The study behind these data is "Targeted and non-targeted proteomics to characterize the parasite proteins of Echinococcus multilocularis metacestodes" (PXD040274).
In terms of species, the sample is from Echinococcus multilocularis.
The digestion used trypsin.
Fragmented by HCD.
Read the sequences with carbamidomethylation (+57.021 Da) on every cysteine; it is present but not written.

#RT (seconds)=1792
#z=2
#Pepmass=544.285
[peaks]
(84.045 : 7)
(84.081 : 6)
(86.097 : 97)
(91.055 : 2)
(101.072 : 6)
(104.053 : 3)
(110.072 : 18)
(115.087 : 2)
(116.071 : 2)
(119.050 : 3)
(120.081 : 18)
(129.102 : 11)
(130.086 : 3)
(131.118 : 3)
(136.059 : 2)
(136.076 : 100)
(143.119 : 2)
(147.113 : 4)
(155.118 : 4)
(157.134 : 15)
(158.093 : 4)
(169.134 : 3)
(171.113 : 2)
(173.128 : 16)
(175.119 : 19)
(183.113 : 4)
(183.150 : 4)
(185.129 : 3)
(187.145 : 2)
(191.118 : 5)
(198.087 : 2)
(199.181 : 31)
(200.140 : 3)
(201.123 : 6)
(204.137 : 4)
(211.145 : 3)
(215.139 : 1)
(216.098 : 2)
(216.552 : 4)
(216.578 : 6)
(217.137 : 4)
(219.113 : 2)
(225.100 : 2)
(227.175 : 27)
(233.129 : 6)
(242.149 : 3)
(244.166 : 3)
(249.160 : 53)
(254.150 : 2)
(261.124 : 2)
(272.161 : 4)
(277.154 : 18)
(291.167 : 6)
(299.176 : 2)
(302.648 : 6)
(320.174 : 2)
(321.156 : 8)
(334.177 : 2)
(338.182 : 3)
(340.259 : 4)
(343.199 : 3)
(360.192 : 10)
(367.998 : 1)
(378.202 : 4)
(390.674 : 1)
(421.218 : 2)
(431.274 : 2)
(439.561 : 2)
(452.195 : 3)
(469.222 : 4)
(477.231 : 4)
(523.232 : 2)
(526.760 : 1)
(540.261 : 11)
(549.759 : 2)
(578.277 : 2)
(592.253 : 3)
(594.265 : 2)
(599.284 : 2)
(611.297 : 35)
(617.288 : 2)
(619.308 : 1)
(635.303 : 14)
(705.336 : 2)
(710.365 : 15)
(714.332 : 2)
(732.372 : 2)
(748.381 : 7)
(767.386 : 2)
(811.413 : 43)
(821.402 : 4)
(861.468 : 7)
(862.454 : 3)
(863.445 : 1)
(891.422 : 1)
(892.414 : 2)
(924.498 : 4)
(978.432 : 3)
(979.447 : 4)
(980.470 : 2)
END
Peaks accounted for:
ion	m/z
imm(L/I)	86.097
imm(M)	104.053
imm(Y)	136.076
VA-CO internal	143.119
y1-NH3	158.093
VA internal	171.113
TV-CO internal	173.128
y1	175.119
TV-H2O internal	183.113
LT-CO internal	187.145
TV internal	201.123
LT internal	215.139
VAA internal	242.149
a2	249.160
TVA-H2O internal	254.150
TVA internal	272.161
b2	277.154
y2-H2O	320.174
y2-NH3	321.156
y2	338.182
TVAA internal	343.199
b3-H2O	360.192
b3	378.202
y3-NH3	452.195
y3	469.222
y4-NH3	523.232
y4	540.261
y5-NH3	594.265
y5	611.297
y6	710.365
b7-H2O	732.372
y7	811.413
y8	924.498
Peptide: YLTVAAMYR, probability 99%
PTMs: none
Share of listed intensity explained: 60%
Neutral mass: 1086.555 Da